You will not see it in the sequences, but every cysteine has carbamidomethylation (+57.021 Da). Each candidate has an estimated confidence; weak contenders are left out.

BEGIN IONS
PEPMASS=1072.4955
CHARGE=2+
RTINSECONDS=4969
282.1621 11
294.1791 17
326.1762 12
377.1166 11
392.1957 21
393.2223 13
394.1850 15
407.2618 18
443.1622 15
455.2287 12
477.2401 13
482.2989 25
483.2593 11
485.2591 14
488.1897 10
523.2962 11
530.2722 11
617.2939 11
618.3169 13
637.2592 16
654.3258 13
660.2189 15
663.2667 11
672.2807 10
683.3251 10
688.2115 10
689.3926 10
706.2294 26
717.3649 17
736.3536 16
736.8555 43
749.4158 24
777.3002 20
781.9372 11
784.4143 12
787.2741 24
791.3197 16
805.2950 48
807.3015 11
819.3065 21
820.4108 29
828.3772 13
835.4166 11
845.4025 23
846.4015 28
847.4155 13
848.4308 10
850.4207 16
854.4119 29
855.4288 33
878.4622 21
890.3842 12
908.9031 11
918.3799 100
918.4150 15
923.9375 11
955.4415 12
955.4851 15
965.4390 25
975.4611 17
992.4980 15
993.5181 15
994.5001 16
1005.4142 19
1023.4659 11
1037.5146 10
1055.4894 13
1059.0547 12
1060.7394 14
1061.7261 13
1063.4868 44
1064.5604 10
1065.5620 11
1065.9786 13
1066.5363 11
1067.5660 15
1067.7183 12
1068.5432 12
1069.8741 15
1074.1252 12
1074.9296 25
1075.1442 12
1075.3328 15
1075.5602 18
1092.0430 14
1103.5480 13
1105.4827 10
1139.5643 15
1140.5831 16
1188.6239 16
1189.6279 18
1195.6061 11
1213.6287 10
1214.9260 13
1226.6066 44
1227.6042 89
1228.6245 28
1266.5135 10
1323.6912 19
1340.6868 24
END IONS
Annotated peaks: b9 918.3799 | b8 805.2950 | precursor-H2O++ 1063.4868 | y10 1226.6066 | y17++ 965.4390 | y6 749.4158 | b8-H2O 787.2741 | y7 878.4622 | a8 777.3002 | b10 1005.4142 | y3 407.2618 | y8-NH3 975.4611 | y2 294.1791 | y9 1139.5643 | y8 992.4980 | y5-H2O 618.3169 | a9 890.3842 | b12 1266.5135 | b5 488.1897
ID: VDTDGN[Ammonia-loss]GYISFNELNDLFK (prob. 0.70) / none of these (prob. 0.30)
Measured neutral mass: 2142.976 Da

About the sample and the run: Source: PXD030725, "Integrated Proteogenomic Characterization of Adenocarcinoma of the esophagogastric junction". The sample was prepared from Homo sapiens. Conditions of this sample: material: esophagogastric junction tissue. Digestion: trypsin. Run on autoflex.